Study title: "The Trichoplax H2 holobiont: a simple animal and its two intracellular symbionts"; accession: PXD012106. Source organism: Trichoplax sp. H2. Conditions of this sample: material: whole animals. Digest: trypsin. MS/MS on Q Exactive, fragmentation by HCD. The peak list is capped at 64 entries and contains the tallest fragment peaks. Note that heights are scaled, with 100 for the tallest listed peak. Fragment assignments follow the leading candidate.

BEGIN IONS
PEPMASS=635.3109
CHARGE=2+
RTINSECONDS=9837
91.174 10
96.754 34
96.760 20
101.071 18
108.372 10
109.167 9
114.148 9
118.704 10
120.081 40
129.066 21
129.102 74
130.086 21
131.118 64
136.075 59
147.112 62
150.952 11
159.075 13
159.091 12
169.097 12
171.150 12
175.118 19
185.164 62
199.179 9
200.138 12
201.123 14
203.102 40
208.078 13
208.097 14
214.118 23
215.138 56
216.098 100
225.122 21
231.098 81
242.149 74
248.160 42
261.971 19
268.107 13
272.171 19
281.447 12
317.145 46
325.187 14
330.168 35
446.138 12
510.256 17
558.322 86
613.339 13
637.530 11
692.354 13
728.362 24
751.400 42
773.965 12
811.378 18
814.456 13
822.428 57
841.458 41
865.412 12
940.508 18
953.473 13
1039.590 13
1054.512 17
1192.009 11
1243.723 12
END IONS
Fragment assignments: y1 (147.112); y2 (248.160); y4 (510.256); y7 (751.400); y8 (822.428); y9 (953.473); y10 (1054.512); b2 (216.098); b3 (317.145); y1-H2O (129.102); y1-NH3 (130.086); AGI internal (242.149); immonium F (120.081)
ID: TNTMAAGIFDTK (prob. 0.99)
Modified residues: none | Chemical formula: C54H88N14O19S | Precursor mass error: +0.1 ppm | Backbone bonds with an ion: 7 of 11 | Measured neutral mass: 1268.607 Da